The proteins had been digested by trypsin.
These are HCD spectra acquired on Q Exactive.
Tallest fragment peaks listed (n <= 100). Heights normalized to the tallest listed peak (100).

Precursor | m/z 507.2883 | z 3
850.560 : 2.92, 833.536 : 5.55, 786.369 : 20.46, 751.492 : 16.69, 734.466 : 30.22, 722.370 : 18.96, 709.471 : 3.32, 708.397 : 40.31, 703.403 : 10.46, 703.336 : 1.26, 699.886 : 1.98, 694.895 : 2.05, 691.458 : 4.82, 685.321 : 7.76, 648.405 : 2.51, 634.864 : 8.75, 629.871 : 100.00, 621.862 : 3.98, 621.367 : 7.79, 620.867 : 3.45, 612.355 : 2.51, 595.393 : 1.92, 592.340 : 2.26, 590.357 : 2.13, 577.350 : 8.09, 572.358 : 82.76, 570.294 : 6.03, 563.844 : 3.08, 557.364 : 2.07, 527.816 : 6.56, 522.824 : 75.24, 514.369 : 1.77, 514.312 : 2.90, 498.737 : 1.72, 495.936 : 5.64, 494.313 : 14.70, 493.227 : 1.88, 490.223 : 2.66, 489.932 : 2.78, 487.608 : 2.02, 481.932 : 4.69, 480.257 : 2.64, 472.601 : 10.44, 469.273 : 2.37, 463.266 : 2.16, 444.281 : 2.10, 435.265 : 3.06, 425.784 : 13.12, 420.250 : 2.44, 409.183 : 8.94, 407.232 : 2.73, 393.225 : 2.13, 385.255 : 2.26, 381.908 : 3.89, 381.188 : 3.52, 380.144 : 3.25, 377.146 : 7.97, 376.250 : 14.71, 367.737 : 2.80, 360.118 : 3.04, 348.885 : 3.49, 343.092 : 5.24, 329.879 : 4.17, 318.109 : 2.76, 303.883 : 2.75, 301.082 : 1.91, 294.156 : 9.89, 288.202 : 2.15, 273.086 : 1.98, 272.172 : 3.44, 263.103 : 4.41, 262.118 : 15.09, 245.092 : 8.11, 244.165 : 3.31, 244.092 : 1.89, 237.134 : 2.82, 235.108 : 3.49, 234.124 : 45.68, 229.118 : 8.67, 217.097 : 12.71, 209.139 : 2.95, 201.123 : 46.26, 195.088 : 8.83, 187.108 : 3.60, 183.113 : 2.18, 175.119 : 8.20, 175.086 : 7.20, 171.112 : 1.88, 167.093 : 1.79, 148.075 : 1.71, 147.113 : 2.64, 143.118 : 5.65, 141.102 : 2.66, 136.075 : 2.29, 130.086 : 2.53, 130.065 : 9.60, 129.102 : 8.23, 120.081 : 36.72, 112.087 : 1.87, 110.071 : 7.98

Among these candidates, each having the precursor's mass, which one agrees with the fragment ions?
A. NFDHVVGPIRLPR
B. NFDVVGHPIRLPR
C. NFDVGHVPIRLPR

The answer is C. Matched b and y ions by option: 10 for A, 11 for B and 14 for C.

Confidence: high, 99%
Ion assignments: 110.071 H immonium, 112.087 R-NH3 immonium, 120.081 F immonium, 167.093 internal GH-CO, 175.119 y1+, 195.088 internal GH, 209.139 internal HV-CO, 234.124 a2+, 235.108 internal FD-CO, 237.134 internal HV, 245.092 b2-NH3+, 262.118 b2+, 263.103 internal FD, 272.172 y2+, 294.156 internal VGH, 360.118 b3-NH3+, 367.737 y6-NH3++, 376.250 y6++, 377.146 b3+, 381.908 y10+++, 385.255 y3+, 393.225 internal VGHV, 409.183 internal DVGH, 420.250 y11+++, 425.784 y7++, 469.273 y12+++, 494.313 y8++, 514.312 y9-NH3++, 522.824 y9++, 563.844 y10-NH3++, 572.358 y10++, 620.867 y11-H2O++, 629.871 y11++, 694.895 y12-NH3++, 703.403 y12++, 734.466 y6-NH3+, 751.492 y6+, 833.536 y7-NH3+, 850.560 y7+